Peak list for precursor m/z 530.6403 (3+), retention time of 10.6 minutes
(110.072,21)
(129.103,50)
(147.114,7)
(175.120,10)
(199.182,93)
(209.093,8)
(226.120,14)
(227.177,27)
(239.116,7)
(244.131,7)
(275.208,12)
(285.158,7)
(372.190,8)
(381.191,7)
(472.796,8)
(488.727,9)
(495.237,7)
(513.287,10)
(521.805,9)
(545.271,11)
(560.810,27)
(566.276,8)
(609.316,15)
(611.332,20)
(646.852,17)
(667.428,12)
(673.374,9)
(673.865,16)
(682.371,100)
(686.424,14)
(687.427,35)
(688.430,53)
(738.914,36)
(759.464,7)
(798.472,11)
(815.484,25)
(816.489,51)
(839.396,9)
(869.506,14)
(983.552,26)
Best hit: LLAATHNAMAAHLKK (99%)
Modifications: none
Chemical formula: C70H120N22O18S
Theoretical neutral mass: 1588.8872 Da
Share of listed intensity explained: 61%
Backbone bonds with an ion: 11 of 14
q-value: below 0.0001
Protein: Dihydrolipoyl dehydrogenase (C3Y92_06225, A0A4P6HIH4)
Location: 90-104
Ion assignments: H immonium at 110.072, y1-H2O at 129.103, y1 at 147.114, a2 at 199.182, internal-AAT-H2O at 226.120, b2 at 227.177, internal-TH at 239.116, internal-AAT at 244.131, y2 at 275.208, internal-AATH at 381.191, y10++ at 560.810, y11++ at 611.332, y12++ at 646.852, y6 at 667.428, y13++ at 682.371, y14++ at 738.914, y7 at 798.472, y8 at 869.506, y9 at 983.552

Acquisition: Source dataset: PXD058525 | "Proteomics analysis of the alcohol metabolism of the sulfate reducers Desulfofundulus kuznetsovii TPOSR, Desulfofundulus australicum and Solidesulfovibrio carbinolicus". Sample details: material: cells; genotype: wild type; treatment: electron donor: ethanol; dose: 20 mM; medium: sulfate basal medium with cobalt and vitamin B12; time: mid-exponential phase. The enzyme used for digestion was trypsin. Run on Orbitrap Exploris 480, fragmented with HCD.